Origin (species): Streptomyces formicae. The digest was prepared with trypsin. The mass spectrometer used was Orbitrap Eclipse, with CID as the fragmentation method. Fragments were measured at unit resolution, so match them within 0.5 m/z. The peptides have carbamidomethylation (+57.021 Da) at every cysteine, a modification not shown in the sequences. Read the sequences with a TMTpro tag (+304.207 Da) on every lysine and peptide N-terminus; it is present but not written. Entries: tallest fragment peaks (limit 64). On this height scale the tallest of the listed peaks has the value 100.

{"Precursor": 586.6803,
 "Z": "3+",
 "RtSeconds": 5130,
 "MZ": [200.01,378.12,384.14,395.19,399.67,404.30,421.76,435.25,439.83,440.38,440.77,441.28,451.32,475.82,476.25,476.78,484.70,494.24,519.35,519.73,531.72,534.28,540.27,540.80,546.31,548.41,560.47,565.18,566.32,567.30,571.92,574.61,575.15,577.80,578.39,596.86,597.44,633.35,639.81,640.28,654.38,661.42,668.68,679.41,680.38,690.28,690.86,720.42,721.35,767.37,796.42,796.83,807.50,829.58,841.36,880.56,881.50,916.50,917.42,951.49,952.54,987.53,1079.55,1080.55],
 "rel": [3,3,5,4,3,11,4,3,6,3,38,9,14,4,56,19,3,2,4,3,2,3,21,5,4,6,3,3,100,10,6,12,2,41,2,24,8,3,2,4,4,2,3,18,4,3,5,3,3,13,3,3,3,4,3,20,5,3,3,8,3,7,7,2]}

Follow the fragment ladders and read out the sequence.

Precursor at m/z 586.6803 and 3+, hence neutral mass 1757.019 Da.

y series | from C-terminus | start H2O + H+ (19.018):
y1 451.32: +432.30 = K(+304.21)
y2 566.32: +115.00 = D
y3 679.41: +113.09 = L/I
y4 807.50: +128.09 = Q
Delta mass, final y ion to intact peptide (MH+): 950.53 = a stretch that the mass alone does not identify

With a proton (1.007) as the starting point, the b ladder from the N-terminus reads:
b? 767.37: +766.36 = a stretch that the mass alone does not identify
b? 880.56: +113.19 = L/I
b? 951.49: +70.93 = A
b? 1079.55: +128.06 = Q
MH+ less water exceeds the last b ion by 660.47, corresponding to a stretch that the mass alone does not identify

So far the sequence reads (766.36 Da)LAQLDK, with masses in place of the unread parts. Each L may be isoleucine.

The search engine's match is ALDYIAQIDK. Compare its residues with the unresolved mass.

766.36 = [TMTpro]-ALDY (calculated 766.419)
The whole peptide comes to 1757.022 Da, against 1757.019 measured.

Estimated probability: 99%
Fragment assignments:
y4²⁺ 404.30
y5²⁺ 439.83
b5²⁺ 440.77
y1 451.32
b6²⁺ 476.25
b7²⁺ 540.27
y2 566.32
y2 13C 567.30
y7²⁺ 577.80
b8²⁺ 596.86
b9²⁺ 654.38
y3-H2O 661.42
y3 679.41
y3 13C 680.38
b4 767.37
y4 807.50
b5 880.56
b5 13C 881.50
b6 951.49
b6 13C 952.54
b7 1079.55
b7 13C 1080.55